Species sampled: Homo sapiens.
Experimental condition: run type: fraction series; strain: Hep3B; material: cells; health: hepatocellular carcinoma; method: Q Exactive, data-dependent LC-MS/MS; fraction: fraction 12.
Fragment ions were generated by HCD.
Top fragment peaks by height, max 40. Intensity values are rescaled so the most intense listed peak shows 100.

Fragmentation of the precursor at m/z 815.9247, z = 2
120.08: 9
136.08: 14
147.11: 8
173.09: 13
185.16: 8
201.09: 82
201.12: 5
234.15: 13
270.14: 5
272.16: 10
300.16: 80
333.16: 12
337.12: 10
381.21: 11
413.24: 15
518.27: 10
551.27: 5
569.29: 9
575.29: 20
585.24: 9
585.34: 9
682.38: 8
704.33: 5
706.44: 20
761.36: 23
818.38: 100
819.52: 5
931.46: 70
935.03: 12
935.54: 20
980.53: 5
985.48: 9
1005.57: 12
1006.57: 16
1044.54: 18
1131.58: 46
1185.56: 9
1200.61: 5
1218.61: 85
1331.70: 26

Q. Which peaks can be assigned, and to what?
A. y8 818.38; y12 1218.61; b2 201.09; b3 300.16; y9 931.46; y11 1131.58; y13 1331.70; y7 761.36; y5 575.29; y10 1044.54; b4 413.24; a2 173.09; y2 234.15; y3 381.21; y4 518.27; a3 272.16; immonium F 120.08; b6-H2O 569.29; b7-H2O 682.38; y1 147.11; y6 704.33; int LS 201.12; y12-H2O 1200.61

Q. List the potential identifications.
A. AEVLSSLLGGEGHFSK
How sure: 0.99
Alternatives: none close

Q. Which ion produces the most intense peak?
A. It is y8 at m/z 818.38: the last 8 residues (GGEGHFSK), charge 1+.